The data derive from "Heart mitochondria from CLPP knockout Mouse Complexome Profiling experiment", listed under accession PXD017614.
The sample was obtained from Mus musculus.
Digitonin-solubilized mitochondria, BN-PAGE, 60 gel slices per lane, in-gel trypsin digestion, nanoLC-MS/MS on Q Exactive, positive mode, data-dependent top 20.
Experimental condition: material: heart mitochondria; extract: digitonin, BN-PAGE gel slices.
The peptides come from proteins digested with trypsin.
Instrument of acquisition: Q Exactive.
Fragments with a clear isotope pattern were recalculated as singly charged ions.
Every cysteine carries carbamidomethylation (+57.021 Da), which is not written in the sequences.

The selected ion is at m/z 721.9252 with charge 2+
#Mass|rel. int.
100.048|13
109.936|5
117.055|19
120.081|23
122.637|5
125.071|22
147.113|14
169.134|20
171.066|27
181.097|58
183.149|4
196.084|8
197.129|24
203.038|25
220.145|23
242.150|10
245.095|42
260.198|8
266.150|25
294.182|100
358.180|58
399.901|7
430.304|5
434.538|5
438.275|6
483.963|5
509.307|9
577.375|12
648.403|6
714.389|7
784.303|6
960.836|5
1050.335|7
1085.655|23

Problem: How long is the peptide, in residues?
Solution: A total of 13 residues.

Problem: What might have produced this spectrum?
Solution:
- M[Oxidation]PIPVIQAFGILK	near certain, 99%

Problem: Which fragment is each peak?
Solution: Imm-F at 120.081, y(1) at 147.113, b(2)-64 at 181.097, b(2) at 245.095, y(2) at 260.198, b(3)-64 at 294.182, b(3) at 358.180, y(4) at 430.304, internal-PVIQ at 438.275, internal-PVIQA at 509.307, y(5) at 577.375, y(6) at 648.403

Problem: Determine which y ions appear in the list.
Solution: y1, y2, y4, y5 and y6.

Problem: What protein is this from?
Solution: Fumarate hydratase, mitochondrial (Fh, P97807), residues 85 to 97.